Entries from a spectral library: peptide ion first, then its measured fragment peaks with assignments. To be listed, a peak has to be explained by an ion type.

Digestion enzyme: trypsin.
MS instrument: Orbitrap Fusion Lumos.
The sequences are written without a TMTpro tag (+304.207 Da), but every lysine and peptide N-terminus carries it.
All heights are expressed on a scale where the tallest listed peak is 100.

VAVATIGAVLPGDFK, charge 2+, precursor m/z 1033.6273
270.108(2) "internal-PGD"
305.214(13) "whole tag"
343.195(2) "internal-AVAT"
367.232(2) "internal-VLPG"
376.287(12) "a1+"
404.281(41) "b1+"
447.323(2) "a2+"
451.319(23) "y1+"
475.319(44) "b2+"
546.392(7) "a3+"
574.387(43) "b3+"
598.386(40) "y2+"
645.423(31) "b4+"
713.416(5) "y3+"
728.462(10) "b5-H2O+"
746.470(27) "b5+"
770.434(3) "y4+"
831.565(2) "a6+"
841.544(15) "b6-H2O+"
849.470(2) "y5-H2O+"
859.553(15) "b6+"
867.486(100) "y5+"
916.576(19) "b7+"
959.616(2) "a8+"
980.569(23) "y6+"
987.612(24) "b8+"
1025.118(5) "parent-NH3++"
1058.686(3) "a9+"
1079.630(6) "y7+"
1080.641(7) "y7+ 13C"
1086.682(19) "b9+"
1087.684(20) "b9+ 13C"
1150.673(5) "y8+"
1199.762(15) "b10+"
1207.698(10) "y9+"
1320.780(3) "y10+"
1321.784(5) "y10+ 13C"
1421.834(3) "y11+"
1422.838(5) "y11+ 13C"
1492.871(2) "y12+"
Reliability: near certain

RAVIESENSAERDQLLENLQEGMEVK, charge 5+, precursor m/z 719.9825
189.069(3) "internal-GM"
228.134(2) "internal-NL"
242.149(3) "internal-QL"
244.092(3) "internal-EN"
258.108(7) "internal-QE"
261.090(5) "internal-ME"
297.119(2) "internal-QEG-H2O"
300.100(2) "internal-EGM-H2O"
305.213(3) "whole tag"
315.129(5) "internal-QEG"
318.111(4) "internal-EGM"
331.213(2) "y3-H2O++"
357.177(2) "internal-DQL"
437.276(4) "b5++"
451.319(97) "y1+"
545.316(3) "b7++"
550.387(56) "y2+"
587.972(4) "b13+++"
588.304(5) "b13+++ 13C"
630.658(19) "b14+++"
668.352(36) "b15+++"
679.429(32) "y3+"
706.047(35) "b16+++"
749.061(64) "b17+++"
787.075(100) "b18+++"
815.434(7) "b12-NH3++"
824.770(23) "b19+++"
910.469(9) "b21+++"
929.474(10) "b22+++"
945.484(5) "b14++"
996.531(7) "y6+"
1002.023(12) "b15++"
1058.566(11) "b16++"
1123.088(18) "b17++"
1171.600(7) "b18-NH3++"
1180.109(31) "b18++"
1228.135(2) "b19-NH3++"
1236.653(10) "b19++"
1300.668(2) "b20++"
1393.708(2) "b22++"
Reliability: near certain

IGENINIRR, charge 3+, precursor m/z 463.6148
175.119(100) "y1+"
301.115(9) "internal-GEN"
305.215(12) "whole tag"
314.192(8) "y2-NH3+"
331.220(8) "y2+"
384.727(9) "y6-NH3++"
390.302(9) "a1+"
393.240(43) "y6++"
418.298(36) "b1+"
427.277(16) "y3-NH3+"
475.320(27) "b2+"
486.273(26) "y8++"
541.321(60) "y4-NH3+"
558.346(16) "y4+"
604.363(57) "b3+"
718.405(61) "b4+"
768.447(15) "y6-NH3+"
814.459(6) "b5-NH3+"
831.486(6) "b5+"
897.487(11) "y7-NH3+"
954.512(93) "y8-NH3+"
971.538(36) "y8+"
Reliability: near certain